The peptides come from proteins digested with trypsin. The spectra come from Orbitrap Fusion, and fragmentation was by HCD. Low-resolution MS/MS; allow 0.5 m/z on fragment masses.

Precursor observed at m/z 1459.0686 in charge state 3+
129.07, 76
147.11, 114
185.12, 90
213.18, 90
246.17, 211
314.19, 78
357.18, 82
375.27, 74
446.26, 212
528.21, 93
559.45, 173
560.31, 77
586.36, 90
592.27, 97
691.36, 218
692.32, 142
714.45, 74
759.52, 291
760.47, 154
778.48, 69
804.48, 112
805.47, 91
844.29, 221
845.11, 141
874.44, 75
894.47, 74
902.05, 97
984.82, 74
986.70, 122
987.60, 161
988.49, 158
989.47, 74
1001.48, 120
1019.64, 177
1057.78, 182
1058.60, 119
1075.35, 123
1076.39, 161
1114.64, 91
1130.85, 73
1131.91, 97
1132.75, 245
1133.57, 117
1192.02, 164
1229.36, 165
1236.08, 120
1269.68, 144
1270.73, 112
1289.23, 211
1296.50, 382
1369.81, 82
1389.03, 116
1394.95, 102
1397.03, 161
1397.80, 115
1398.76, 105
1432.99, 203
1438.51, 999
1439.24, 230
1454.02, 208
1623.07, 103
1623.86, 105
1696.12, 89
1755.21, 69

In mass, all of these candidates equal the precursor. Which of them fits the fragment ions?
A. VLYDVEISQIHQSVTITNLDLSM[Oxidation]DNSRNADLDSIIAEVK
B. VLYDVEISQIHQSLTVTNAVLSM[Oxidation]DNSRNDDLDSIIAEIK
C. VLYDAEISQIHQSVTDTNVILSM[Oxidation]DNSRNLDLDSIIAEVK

Choice C (VLYDAEISQIHQSVTDTNVILSM[Oxidation]DNSRNLDLDSIIAEVK).

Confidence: 0.99
Ion assignments:
  129.07 y1-H2O
  147.11 y1
  185.12 a2
  213.18 b2
  246.17 y2
  357.18 y3-H2O
  375.27 y3
  446.26 y4
  559.45 y5
  560.31 y5+i
  691.36 b6
  759.52 y7
  760.47 y7+i
  804.48 b7
  874.44 y8
  987.60 y9
  1001.48 b9-H2O
  1019.64 b9
  1057.78 b19^2
  1075.35 y19^2
  1131.91 y20^2
  1132.75 b10
  1133.57 b10+i
  1269.68 b11
  1270.73 b11+i
  1397.03 y25^2